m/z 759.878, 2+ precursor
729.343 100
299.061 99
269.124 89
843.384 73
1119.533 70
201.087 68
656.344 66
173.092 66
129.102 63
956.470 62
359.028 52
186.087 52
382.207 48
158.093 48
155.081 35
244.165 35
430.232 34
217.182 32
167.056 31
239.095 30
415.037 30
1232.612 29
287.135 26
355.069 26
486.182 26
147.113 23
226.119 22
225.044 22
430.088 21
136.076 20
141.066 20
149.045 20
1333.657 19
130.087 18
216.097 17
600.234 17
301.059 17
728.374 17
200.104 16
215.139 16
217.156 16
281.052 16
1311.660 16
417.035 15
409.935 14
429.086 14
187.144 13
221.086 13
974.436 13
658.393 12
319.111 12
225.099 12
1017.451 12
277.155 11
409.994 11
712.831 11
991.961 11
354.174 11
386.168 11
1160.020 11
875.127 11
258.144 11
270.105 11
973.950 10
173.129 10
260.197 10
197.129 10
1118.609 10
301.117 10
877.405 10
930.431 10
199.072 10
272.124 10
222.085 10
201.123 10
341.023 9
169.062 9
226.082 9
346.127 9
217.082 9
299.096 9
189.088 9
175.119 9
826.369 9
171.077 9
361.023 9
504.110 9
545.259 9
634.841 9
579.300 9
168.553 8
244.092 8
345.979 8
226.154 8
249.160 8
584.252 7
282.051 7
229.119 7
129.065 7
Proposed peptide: NATLYLNPSDGEPK, 0.99
PTMs: none; Backbone bonds with an ion: 10 of 13; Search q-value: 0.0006; Protein match: Advillin (Avil, O88398); Location: 744-757; Observed mass: 1517.741 Da
Peak labels:
| m/z | ion |
|---|---|
| 129.102 | y1-H2O |
| 130.087 | y1-NH3 |
| 136.076 | imm Y |
| 147.113 | y1 |
| 158.093 | a2 |
| 169.062 | b2-NH3 |
| 186.087 | b2 |
| 226.154 | y2-H2O |
| 244.165 | y2 |
| 269.124 | b3-H2O |
| 270.105 | b3-NH3 |
| 287.135 | b3 |
| 382.207 | b4-H2O |
| 430.232 | y4 |
| 486.182 | internal PSDGE |
| 545.259 | y5 |
| 729.343 | y7 |
| 843.384 | y8 |
| 956.470 | y9 |
| 1119.533 | y10 |
| 1232.612 | y11 |
| 1333.657 | y12 |

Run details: The origin of the sample is Mus musculus. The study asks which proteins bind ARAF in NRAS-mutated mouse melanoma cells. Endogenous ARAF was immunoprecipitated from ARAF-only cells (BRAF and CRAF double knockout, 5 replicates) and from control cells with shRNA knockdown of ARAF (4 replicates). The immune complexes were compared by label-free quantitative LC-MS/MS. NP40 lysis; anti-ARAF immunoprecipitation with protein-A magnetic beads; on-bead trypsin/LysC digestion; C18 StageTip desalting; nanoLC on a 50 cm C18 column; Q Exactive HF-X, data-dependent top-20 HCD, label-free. Recorded for this sample: strain: NRAS-mutated mouse melanoma cells; material: cultured melanoma cells; medium: HAM F-12 with 10% fetal bovine serum; extract: anti-ARAF immunoprecipitation, on-bead tryptic digest. The sample was digested using trypsin. Tandem mass spectra were obtained on Q Exactive HF-X by means of HCD fragmentation.